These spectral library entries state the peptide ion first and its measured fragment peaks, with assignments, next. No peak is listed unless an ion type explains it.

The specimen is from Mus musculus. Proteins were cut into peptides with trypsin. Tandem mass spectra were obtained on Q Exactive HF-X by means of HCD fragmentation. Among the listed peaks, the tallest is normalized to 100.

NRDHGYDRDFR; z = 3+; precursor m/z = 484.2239
110.072 → 100 "H immonium"
136.076 → 19 "Y immonium"
175.119 → 39 "y1"
322.188 → 91 "y2"
386.179 → 30 "b3"
478.550 → 30 "precursor-17(3+)"
533.247 → 27 "y8(2+)"
565.242 → 49 "b9(2+)"
854.369 → 5 "y6-17"
Chance of being right: 0.98

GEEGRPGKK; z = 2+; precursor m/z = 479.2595
70.066 → 6 "P immonium"
84.045 → 5 "E-18 immonium"
84.082 → 65 "K-17 immonium"
129.103 → 100 "y1-18"
130.087 → 36 "y1-17"
147.113 → 58 "y1"
159.077 → 58 "a2"
187.072 → 63 "b2"
283.175 → 11 "internal PGK"
321.706 → 6 "y6(2+)"
332.229 → 4 "y3"
377.222 → 7 "y7-18(2+)"
386.225 → 15 "y7(2+)"
429.280 → 12 "y4"
470.254 → 22 "precursor-18(2+)"
529.239 → 14 "b5"
642.408 → 21 "y6"
683.316 → 3 "b7"
753.433 → 8 "y7-18"
754.416 → 5 "y7-17"
771.446 → 35 "y7"
811.405 → 27 "b8"
Chance of being right: 0.99

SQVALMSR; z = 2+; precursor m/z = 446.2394
72.081 → 24 "V immonium"
86.097 → 51 "L/I immonium"
175.119 → 25 "y1"
216.098 → 100 "b2"
393.191 → 12 "y3"
506.276 → 18 "y4"
577.312 → 53 "y5"
676.380 → 59 "y6"
787.415 → 5 "y7-17"
Chance of being right: 0.99